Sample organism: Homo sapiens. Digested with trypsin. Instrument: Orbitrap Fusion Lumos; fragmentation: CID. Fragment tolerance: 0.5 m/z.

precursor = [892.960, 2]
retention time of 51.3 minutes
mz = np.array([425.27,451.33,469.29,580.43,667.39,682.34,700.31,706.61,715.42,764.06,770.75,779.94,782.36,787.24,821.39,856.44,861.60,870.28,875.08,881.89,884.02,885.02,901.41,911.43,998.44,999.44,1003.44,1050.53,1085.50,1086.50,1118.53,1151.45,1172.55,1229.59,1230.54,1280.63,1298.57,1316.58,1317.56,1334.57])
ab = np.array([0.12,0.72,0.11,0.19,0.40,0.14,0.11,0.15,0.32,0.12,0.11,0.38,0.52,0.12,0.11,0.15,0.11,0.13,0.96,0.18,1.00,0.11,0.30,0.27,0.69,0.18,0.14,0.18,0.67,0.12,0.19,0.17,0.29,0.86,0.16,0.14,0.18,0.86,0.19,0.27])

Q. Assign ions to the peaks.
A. 451.33 -> y1 +K[+304.2071] | 580.43 -> y2 +E | 667.39 -> y3 +S | 782.36 -> y4 +D | 911.43 -> y5 +E | 998.44 -> y6 +S | 1085.50 -> y7 +S | 1172.55 -> y8 +S | 1229.59 -> y9 +G | 1316.58 -> y10 +S | 715.42 -> y11++ +L | 779.94 -> y12++ +E | 469.29 -> b4 | 700.31 -> b7 +SGS | 1003.44 -> b10 +SSE | 1118.53 -> b11 +D | 1334.57 -> b13 +SE | 1298.57 -> y10-H2O | 682.34 -> b7-H2O | 856.44 -> b9-H2O | 884.02 -> precursor-H2O++ | 999.44 -> y6 isotope | 1086.50 -> y7 isotope | 1230.54 -> y9 isotope | 1317.56 -> y10 isotope

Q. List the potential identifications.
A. ILELSGSSSEDSEK[+304.2071] (confident, 99%)

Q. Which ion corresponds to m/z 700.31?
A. You are looking at b7 at m/z 700.31, which corresponds to the first 7 residues (ILELSGS), charge 1+.

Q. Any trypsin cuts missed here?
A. None present.

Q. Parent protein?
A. DNA-dependent protein kinase catalytic subunit (PRKDC, P78527), residues 3359 to 3372.

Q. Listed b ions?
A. b4, b7, b10, b11 and b13.